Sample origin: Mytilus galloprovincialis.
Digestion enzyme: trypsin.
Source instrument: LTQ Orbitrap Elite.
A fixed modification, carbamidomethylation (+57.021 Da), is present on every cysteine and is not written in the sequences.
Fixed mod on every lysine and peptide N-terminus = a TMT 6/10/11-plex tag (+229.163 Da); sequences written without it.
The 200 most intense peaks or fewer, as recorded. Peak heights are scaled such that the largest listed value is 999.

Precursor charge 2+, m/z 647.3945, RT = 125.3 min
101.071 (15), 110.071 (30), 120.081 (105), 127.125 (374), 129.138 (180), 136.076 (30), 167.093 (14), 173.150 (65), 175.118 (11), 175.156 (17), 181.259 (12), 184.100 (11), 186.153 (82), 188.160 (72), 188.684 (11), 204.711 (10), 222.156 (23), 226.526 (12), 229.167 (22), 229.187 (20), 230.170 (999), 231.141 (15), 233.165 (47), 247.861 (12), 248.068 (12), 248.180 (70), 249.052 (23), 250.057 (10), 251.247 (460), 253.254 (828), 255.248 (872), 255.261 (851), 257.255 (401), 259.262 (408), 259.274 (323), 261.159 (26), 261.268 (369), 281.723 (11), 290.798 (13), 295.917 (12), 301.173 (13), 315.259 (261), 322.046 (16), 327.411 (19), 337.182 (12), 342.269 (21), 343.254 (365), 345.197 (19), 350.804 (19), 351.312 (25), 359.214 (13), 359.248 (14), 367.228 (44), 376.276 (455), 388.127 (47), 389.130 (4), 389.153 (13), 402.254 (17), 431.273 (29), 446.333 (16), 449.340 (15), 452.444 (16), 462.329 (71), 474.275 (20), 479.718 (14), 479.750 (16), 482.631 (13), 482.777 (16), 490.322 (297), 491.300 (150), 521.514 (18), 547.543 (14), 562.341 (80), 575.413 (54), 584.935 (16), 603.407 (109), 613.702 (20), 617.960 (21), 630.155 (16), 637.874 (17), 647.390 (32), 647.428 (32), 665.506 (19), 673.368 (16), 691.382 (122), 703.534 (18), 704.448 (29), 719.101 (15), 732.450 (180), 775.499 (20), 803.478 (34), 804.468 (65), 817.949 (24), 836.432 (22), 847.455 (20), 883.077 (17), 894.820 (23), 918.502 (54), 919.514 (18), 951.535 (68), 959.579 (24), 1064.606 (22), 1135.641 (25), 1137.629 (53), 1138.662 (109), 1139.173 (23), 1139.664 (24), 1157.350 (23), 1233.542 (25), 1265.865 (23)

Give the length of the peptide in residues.
7 amino acid residues.

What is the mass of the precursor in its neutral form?
Taking the proton mass 1.00728 off the m/z and then multiplying by 2 gives 1292.774 Da.

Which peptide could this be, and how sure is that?
IFIEADK
Probability correct: 99%
Other possibilities: n/a

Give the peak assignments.
230.170: whole tag, 376.276: y1, 127.125: reporter, 343.254: b1, 490.322: b2, 315.259: a1, 129.138: reporter, 732.450: b4, 491.300: y2, 691.382: y4, 603.407: b3, 120.081: imm. F, 562.341: y3, 462.329: a2, 951.535: y6, 804.468: y5, 575.413: a3, 647.390: prec++, 474.275: y2-NH3, 673.368: y4-H2O, 359.248: y1-NH3